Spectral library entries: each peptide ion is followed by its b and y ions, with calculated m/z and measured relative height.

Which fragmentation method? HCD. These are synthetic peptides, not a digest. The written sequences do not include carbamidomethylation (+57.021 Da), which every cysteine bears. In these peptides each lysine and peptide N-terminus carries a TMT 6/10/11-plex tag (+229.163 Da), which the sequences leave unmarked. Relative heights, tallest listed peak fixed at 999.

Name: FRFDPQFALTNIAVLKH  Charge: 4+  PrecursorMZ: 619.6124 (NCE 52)
156.0768: 360 "y1"
257.1710: 30 "y2++"
267.1735: 110 "b2++"
340.7077: 20 "b3++"
377.2386: 30 "b1"
398.2212: 999 "b4++"
446.7476: 40 "b5++"
510.7769: 380 "b6++"
513.3347: 170 "y2"
533.3397: 30 "b2"
584.3110: 300 "b7++"
619.8296: 320 "b8++"
626.4187: 70 "y3"
676.3716: 60 "b9++"
680.4081: 10 "b3"
725.4871: 40 "y4"
726.8955: 20 "b10++"
783.9169: 20 "b11++"
795.4351: 300 "b4"
1020.5464: 50 "b6"
1167.6149: 20 "b7"
1238.6520: 20 "b8"

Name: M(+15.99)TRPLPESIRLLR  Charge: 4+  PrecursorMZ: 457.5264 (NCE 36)
175.1190: 330 "y1"
279.1977: 20 "y4++"
288.2030: 100 "y2"
317.6808: 70 "b3++"
328.5381: 40 "y8+++"
335.7398: 40 "y5++"
377.2056: 60 "b1"
379.2558: 519 "y6++"
398.5837: 20 "y10+++"
401.2871: 200 "y3"
422.7492: 210 "b5++"
443.7771: 50 "y7++"
450.6174: 689 "y11+++"
471.2756: 20 "b6++"
476.2728: 70 "b10+++"
478.2533: 30 "b2"
484.2999: 290 "y12+++"
492.3035: 999 "y8++"
513.9675: 10 "b11+++"
535.7969: 140 "b7++"
548.8455: 120 "y9++"
551.6622: 30 "b12+++"
579.3129: 90 "b8++"
597.3719: 709 "y10++"
635.8550: 10 "b9++"
725.9463: 10 "y12++"
983.5997: 60 "y8"

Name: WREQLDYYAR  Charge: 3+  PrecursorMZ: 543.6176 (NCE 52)
175.1190: 999 "y1"
246.1561: 220 "y2"
286.6790: 170 "b2++"
351.2003: 110 "b3++"
409.2194: 160 "y3"
415.2296: 150 "b4++"
416.2495: 300 "b1"
471.7716: 40 "b5++"
529.2850: 470 "b6++"
572.2827: 420 "y4"
687.3097: 100 "y5"
701.3932: 170 "b3"
800.3937: 40 "y6"
1057.5629: 60 "b6"

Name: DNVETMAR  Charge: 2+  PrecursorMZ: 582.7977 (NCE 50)
175.1190: 999 "y1"
246.1561: 110 "y2"
345.1971: 519 "b1"
377.1966: 90 "y3"
459.2401: 949 "b2"
478.2442: 210 "y4"
558.3085: 470 "b3"
607.2868: 50 "y5"
687.3511: 519 "b4"
706.3552: 40 "y6"
788.3987: 130 "b5"
820.3982: 100 "y7"
919.4393: 10 "b6"

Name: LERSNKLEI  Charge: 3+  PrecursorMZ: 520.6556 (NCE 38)
132.1019: 333 "y1"
261.1445: 143 "y2"
314.7026: 713 "b3++"
343.2543: 476 "b1"
358.2186: 143 "b4++"
415.2401: 143 "b5++"
472.2969: 999 "b2"
544.8349: 618 "y7++"
609.3562: 618 "y8++"
628.3979: 285 "b3"
715.4300: 190 "b4"
731.4865: 190 "y4"
829.4730: 238 "b5"
845.5294: 143 "y5"
932.5614: 238 "y6"

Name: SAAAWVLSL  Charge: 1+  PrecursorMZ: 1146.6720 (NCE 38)
219.1339: 10 "y2"
317.2022: 140 "b1"
388.2393: 270 "b2"
431.2864: 130 "y4"
459.2765: 609 "b3"
530.3136: 999 "b4"
688.4028: 260 "y6"
716.3929: 460 "b5"
815.4613: 210 "b6"
928.5453: 40 "b7"

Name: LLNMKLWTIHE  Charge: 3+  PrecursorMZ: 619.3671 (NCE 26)
148.0604: 20 "y1"
285.1194: 819 "y2"
343.2543: 20 "b1"
398.2034: 100 "y3"
499.2511: 80 "y4"
529.8434: 100 "b5++"
586.3855: 200 "b6++"
679.4252: 230 "b7++"
685.3304: 30 "y5"
729.9490: 490 "b8++"
757.4236: 20 "y10++"
786.4910: 999 "b9++"
855.0204: 20 "b10++"

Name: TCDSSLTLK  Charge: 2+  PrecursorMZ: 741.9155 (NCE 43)
331.2179: 340 "b1"
376.2757: 999 "y1"
489.3598: 410 "y2"
491.2485: 150 "b2"
590.4075: 440 "y3"
606.2755: 989 "b3"
693.3075: 290 "b4"
703.4915: 110 "y4"
780.3395: 559 "b5"
790.5236: 100 "y5"
877.5556: 250 "y6"
893.4236: 320 "b6"
992.5825: 40 "y7"
994.4713: 220 "b7"
1107.5553: 80 "b8"
1152.6132: 50 "y8"

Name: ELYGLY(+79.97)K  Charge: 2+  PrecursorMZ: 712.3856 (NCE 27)
359.2128: 719 "b1"
376.2757: 170 "y1"
472.2969: 729 "b2"
619.3054: 220 "y2"
635.3602: 819 "b3"
692.3817: 170 "b4"
732.3895: 150 "y3"
789.4109: 999 "y4"
805.4657: 110 "b5"
952.4742: 519 "y5"
1048.4954: 70 "b6"
1065.5583: 350 "y6"

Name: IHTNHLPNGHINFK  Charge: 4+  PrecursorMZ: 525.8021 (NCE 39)
240.6602: 90 "b2++"
262.1757: 10 "y2++"
291.1841: 50 "b3++"
343.2543: 250 "b1"
348.2055: 140 "b4++"
376.2757: 529 "y1"
386.2190: 30 "b8+++"
416.7350: 699 "b5++"
444.2687: 120 "y5++"
450.9125: 30 "b10+++"
472.7794: 80 "y6++"
473.2770: 270 "b6++"
480.3132: 270 "b2"
521.8034: 30 "b7++"
523.3442: 500 "y2"
529.8008: 70 "y7++"
578.3273: 390 "y8++"
578.8249: 270 "b8++"
581.3608: 140 "b3"
607.3356: 220 "b9++"
634.8693: 70 "y9++"
637.3871: 999 "y3"
675.8651: 40 "b10++"
695.4038: 430 "b4"
750.4711: 360 "y4"
832.4627: 150 "b5"
887.5300: 20 "y5"
944.5515: 40 "y6"
945.5468: 140 "b6"
1058.5945: 20 "y7"
1155.6472: 30 "y8"
1156.6425: 20 "b8"

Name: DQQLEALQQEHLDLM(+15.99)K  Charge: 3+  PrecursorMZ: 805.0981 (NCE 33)
345.1971: 205 "b1"
376.2757: 384 "y1"
473.2557: 128 "b2"
501.2862: 256 "y6++"
523.3112: 179 "y2"
565.8075: 26 "y7++"
601.3143: 359 "b3"
636.3952: 230 "y3"
714.3984: 333 "b4"
751.4221: 512 "y4"
775.3940: 538 "b11++"
831.9361: 205 "b12++"
843.4410: 640 "b5"
864.5062: 282 "y5"
889.4495: 512 "b13++"
914.4781: 999 "b6"
945.9916: 128 "b14++"
1001.5651: 154 "y6"
1027.5621: 640 "b7"
1130.6077: 102 "y7"
1155.6207: 333 "b8"
1283.6793: 154 "b9"
1412.7219: 333 "b10"